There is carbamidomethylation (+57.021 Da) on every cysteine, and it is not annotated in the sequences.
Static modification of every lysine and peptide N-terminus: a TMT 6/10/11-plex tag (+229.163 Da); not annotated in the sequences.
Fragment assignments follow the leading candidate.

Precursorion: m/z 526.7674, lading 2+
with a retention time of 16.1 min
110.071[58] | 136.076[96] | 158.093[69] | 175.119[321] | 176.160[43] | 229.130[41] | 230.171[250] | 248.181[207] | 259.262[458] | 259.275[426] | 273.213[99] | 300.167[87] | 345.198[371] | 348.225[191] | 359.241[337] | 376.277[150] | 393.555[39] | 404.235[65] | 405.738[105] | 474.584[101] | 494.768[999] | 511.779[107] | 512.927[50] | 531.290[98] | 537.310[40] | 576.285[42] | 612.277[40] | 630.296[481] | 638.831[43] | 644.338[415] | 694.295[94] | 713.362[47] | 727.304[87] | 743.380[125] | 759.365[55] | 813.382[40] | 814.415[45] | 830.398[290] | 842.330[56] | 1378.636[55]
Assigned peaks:
158.093  y1-NH3
175.119  y1
229.130  y2-NH3
230.171  tag ion
345.198  b1
359.241  y3
404.235  a2
494.768  parent-CH4SO^2+
630.296  b4-CH4SO
644.338  y6-CH4SO
694.295  b4
743.380  b5-CH4SO
814.415  b6-CH4SO
Potential peptides: {"N(deam)SM(ox)DLAR": 0.95}
Modified residues: deamidation on N1 and oxidation on M3
Formula: C39[13C]4H74N11[15N]O16S
Calculated monoisotopic mass: 1051.5171 Da
Intensity explained: 54%
Protein: Uncharacterized protein YvbT (yvbT, O32254)
Protein's organism: Bacillus subtilis

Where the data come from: The sample is from Bacillus subtilis PY79. Conditions of this sample: strain: PY79; material: mature spores; extract: high pH reversed-phase peptide fraction; fraction: 1. The enzyme used for digestion was trypsin. Spectra from Orbitrap Fusion.